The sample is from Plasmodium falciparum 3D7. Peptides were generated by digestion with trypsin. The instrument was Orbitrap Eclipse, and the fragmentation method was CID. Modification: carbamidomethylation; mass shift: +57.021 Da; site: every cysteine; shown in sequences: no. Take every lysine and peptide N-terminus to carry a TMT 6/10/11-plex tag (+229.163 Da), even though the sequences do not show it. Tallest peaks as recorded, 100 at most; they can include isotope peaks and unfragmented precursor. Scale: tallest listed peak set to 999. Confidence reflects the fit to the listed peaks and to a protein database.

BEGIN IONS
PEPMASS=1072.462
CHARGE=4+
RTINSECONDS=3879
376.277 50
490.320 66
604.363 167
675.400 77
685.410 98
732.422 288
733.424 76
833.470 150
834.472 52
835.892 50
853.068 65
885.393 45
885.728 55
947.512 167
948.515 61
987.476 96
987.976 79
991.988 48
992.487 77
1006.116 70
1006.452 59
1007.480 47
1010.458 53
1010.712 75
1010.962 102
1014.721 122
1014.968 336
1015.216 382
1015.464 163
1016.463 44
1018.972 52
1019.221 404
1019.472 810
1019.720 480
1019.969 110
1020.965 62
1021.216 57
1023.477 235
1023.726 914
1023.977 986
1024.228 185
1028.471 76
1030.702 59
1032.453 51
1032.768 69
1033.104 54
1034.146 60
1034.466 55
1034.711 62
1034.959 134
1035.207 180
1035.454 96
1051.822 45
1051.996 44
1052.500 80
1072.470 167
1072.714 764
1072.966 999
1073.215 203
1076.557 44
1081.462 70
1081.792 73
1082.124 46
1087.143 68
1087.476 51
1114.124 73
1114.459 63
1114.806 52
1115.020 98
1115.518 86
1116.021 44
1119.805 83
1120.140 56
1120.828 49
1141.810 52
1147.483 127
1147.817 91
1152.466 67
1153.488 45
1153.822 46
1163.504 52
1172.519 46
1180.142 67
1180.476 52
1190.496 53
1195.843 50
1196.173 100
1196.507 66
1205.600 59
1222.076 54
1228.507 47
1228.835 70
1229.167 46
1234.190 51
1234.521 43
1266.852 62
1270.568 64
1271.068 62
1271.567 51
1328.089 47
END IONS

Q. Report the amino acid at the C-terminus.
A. It is lysine (K).

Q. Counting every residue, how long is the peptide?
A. The peptide has 33 residues.

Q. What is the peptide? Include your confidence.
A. IINDNSMNSSNNHFREGS(+79.97)NVNS(+79.97)CTEENTGANNK
Est. probability: 95%

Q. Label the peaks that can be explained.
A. 376.28 y1, 490.32 y2, 604.36 y3, 675.40 y4, 732.42 y5, 833.47 y6, 947.51 y7, 1076.56 y8, 1205.60 y9, 685.41 b4, 835.89 b13++, 987.48 b15++, 1270.57 b20++, 885.39 b21+++, 1114.12 b26+++, 1228.51 b30+++, 1115.02 b18-H3PO4++, 1072.47 precursor++++, 733.42 y5 isotope, 834.47 y6 isotope, 885.73 b21+++ isotope, 948.52 y7 isotope, 987.98 b15++ isotope, 1072.71 precursor++++ isotope, 1072.97 precursor++++ 2nd isotope, 1073.22 precursor++++ 3rd isotope, 1114.46 b26+++ isotope, 1115.52 b18-H3PO4++ isotope, 1116.02 b18-H3PO4++ 2nd isotope, 1228.84 b30+++ isotope, 1229.17 b30+++ 2nd isotope, 1271.07 b20++ isotope, 1271.57 b20++ 2nd isotope

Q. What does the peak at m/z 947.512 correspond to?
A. It is y7 at m/z 947.512: the last 7 residues (NTGANNK), charge 1+.

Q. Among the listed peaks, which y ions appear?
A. y1, y2, y3, y4, y5, y6, y7, y8 and y9.